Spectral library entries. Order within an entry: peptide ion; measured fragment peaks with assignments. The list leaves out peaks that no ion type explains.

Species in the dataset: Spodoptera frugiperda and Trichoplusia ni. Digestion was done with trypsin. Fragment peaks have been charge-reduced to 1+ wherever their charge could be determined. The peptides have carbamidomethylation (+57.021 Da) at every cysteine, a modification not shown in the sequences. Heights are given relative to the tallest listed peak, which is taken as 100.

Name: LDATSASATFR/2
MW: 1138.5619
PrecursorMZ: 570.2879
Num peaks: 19
120.081 34 immonium F
158.092 12 y1-NH3
175.119 62 y1
201.123 87 a2
229.118 100 b2
272.159 15 a3
300.155 16 b3
322.187 8 y2
383.193 10 b4-H2O
423.237 7 y3
494.277 13 y4
581.304 40 y5
652.342 38 y6
721.360 11 y7-H2O
739.373 79 y7
840.420 45 y8
893.450 9 y9-H2O
911.459 46 y9
1026.485 29 y10
ID confidence: confident, 99%

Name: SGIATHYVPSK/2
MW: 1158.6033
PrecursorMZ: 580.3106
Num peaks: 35
110.072 76 immonium H
129.102 52 y1-H2O
130.086 37 y1-NH3
136.076 20 immonium Y
145.060 6 b2
147.113 57 y1
157.097 7 internal PS-CO
173.092 6 internal AT
185.092 12 internal PS
216.134 11 y2-H2O
234.145 33 y2
239.114 16 internal TH
258.145 37 b3
310.151 13 internal ATH
313.187 16 y3-H2O
329.182 6 b4
331.198 100 y3
400.198 16 internal HYV
402.178 26 internal THY
430.269 16 y4
473.212 27 internal ATHY
501.247 18 internal THYV
539.294 8 a6
549.279 13 b6-H2O
567.289 18 b6
593.331 13 y5
702.359 16 a7
712.341 10 b7-H2O
730.357 39 b7
730.389 17 y6
801.427 7 a8
811.414 11 b8-H2O
829.419 25 b8
831.439 9 y7
902.474 27 y8
ID confidence: confident, 99%

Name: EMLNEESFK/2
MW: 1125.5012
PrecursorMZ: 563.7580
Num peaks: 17
120.081 51 immonium F
129.102 100 y1-H2O
130.086 55 y1-NH3
147.113 85 y1
233.095 60 a2
243.080 10 b2-H2O
261.091 23 b2
294.181 30 y2
373.136 8 internal NEE
381.213 48 y3
492.244 16 y4-H2O
510.257 22 y4
621.287 13 y5-H2O
639.296 27 y5
736.312 25 y6-NH3
753.341 69 y6
866.425 45 y7
ID confidence: confident, 99%

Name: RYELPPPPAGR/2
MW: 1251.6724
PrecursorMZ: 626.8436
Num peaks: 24
112.087 15 immonium R-NH3
136.076 100 immonium Y
157.109 19 y1-H2O
158.091 9 y1-NH3
175.119 61 y1
421.219 11 a3
432.188 22 b3-NH3
449.215 34 b3
480.260 9 y5-NH3
497.286 9 y5
534.305 13 a4
545.273 14 b4-NH3
562.299 52 b4
594.337 19 y6
642.325 10 b5-NH3
659.351 51 b5
674.366 10 y7-NH3
691.389 75 y7
756.404 23 b6
804.472 26 y8
853.462 9 b7
933.514 9 y9
1078.561 12 b10
1096.581 17 y10
ID confidence: confident, 99%